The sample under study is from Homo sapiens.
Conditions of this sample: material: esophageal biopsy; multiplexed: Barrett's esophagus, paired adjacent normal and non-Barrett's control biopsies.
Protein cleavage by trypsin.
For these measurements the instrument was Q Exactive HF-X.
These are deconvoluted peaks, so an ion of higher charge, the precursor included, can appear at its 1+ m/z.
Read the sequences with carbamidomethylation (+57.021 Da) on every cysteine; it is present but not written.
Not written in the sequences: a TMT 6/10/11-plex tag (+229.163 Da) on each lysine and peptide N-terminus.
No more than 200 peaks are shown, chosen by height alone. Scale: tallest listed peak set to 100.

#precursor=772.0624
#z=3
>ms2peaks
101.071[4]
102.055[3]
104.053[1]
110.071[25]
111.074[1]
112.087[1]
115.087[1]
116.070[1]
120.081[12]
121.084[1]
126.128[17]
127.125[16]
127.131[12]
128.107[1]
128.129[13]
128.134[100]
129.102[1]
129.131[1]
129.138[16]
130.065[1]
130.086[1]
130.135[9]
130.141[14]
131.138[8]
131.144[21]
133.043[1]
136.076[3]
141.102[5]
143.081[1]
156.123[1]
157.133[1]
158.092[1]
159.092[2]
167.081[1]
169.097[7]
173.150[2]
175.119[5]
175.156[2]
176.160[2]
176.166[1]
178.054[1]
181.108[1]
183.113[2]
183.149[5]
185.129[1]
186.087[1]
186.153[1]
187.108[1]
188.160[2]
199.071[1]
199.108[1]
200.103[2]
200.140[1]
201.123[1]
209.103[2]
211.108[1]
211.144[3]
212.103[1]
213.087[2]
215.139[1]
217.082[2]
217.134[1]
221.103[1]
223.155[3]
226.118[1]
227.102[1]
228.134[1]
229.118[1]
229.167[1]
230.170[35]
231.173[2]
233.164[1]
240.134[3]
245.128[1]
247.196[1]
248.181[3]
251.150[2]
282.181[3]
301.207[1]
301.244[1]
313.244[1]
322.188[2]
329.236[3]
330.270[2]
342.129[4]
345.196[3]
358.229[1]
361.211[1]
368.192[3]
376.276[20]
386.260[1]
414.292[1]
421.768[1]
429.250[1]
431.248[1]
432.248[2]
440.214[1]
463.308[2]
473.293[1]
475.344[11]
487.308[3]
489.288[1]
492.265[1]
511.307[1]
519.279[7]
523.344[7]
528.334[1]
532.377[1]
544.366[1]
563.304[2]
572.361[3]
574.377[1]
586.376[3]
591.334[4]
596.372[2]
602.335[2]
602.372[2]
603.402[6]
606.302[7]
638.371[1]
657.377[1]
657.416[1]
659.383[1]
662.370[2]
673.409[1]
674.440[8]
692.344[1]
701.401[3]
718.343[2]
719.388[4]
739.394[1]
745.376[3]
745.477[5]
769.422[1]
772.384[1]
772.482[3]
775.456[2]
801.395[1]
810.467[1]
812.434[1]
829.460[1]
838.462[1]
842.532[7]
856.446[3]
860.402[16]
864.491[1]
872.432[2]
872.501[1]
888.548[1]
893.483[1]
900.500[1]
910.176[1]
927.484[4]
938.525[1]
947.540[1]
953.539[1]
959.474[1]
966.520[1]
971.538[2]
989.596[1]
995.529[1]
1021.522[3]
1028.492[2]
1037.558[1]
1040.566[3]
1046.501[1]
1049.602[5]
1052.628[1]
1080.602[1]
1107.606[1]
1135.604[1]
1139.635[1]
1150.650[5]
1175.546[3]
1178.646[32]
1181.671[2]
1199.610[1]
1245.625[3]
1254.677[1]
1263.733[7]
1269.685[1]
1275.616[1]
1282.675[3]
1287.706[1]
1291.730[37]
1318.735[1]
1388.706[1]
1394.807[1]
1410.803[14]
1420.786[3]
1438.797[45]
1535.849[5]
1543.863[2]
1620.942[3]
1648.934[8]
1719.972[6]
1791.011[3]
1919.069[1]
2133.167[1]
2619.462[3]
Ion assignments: 175.12 is y1, 606.30 is y5, 719.39 is y6, 856.45 is y7, 927.48 is y8, 1040.57 is y9, 1139.64 is y10, 361.21 is b1, 432.25 is b2, 519.28 is b3, 745.38 is b5, 860.40 is b6, 959.47 is b7, 1046.50 is b8, 1175.55 is b9, 158.09 is y1-NH3, 1028.49 is b8-H2O, 102.06 is E immonium, 104.05 is M immonium, 110.07 is H immonium, 112.09 is R-NH3 immonium, 133.04 is C(cam) immonium, 230.17 is tag ion, 126.13 is tag reporter, 127.13 is tag reporter, 127.13 is tag reporter, 128.13 is tag reporter, 128.13 is tag reporter, 129.13 is tag reporter, 129.14 is tag reporter, 130.14 is tag reporter, 130.14 is tag reporter, 131.14 is tag reporter, 131.14 is tag reporter, 111.07 is H immonium+i, 231.17 is tag ion+i
Plausible peptides:
#1 MASPEDVSEVLAHIGTCLR [99%]
Modified residues: only the fixed ones | Elemental formula: C95[13C]4H165N26[15N]O32S2 | Calculated mass: 2313.1660 Da | Mass error: -0.3 ppm | Intensity explained: 44% | Residues the ladder does not order: P4-E5, G15-L18